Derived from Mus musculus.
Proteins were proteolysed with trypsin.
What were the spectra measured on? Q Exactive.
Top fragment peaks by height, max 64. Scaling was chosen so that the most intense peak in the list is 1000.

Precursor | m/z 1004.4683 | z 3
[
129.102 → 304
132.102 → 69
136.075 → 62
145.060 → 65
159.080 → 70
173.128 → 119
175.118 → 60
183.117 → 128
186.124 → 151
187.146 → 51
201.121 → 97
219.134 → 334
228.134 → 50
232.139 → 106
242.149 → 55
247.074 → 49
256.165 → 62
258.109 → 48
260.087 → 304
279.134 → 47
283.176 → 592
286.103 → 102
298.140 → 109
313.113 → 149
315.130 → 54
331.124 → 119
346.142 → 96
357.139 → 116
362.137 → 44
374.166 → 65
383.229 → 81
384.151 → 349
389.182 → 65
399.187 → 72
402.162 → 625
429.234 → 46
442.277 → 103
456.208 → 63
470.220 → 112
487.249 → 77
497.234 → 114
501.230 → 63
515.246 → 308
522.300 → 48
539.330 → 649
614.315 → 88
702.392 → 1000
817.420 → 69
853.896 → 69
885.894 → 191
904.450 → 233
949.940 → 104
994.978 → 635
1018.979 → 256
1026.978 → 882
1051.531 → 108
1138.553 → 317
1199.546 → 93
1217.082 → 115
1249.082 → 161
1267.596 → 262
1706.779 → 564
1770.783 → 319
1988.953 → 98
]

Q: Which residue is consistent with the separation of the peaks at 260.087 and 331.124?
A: The gap comes to 71.037. The residue that fits is alanine (A), residue mass 71.037.

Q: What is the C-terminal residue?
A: Arginine, i.e. R.

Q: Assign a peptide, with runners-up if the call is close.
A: SGDAAIVDMVPGKPM[+15.9949]C[+57.0215]VESFSDYPPLGR (confidence 0.99)

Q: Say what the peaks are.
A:
  175.12 y1
  232.14 y2
  442.28 y4
  539.33 y5
  702.39 y6
  817.42 y7
  904.45 y8
  1138.55 y10
  1267.60 y11
  1770.78 y15
  885.89 y15++
  949.94 y16++
  1026.98 y18++
  1199.55 y21++
  1249.08 y22++
  145.06 b2
  260.09 b3
  331.12 b4
  402.16 b5
  515.25 b6
  614.32 b7
  522.30 y5-NH3
  1706.78 y15-CH4SO
  853.90 y15-CH4SO++
  1988.95 y18-CH4SO
  994.98 y18-CH4SO++
  1217.08 y22-CH4SO++
  313.11 b4-H2O
  384.15 b5-H2O
  497.23 b6-H2O
  374.17 a5
  487.25 a6
  186.12 GK internal
  247.07 DM internal
  256.17 AAI internal
  258.11 DAA internal
  283.18 PGK internal
  315.13 GDAA internal
  346.14 VDM internal
  136.08 imm. Y

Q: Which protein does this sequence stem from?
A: Elongation factor 1-alpha 1 (Eef1a1, P10126), residues 396 to 423.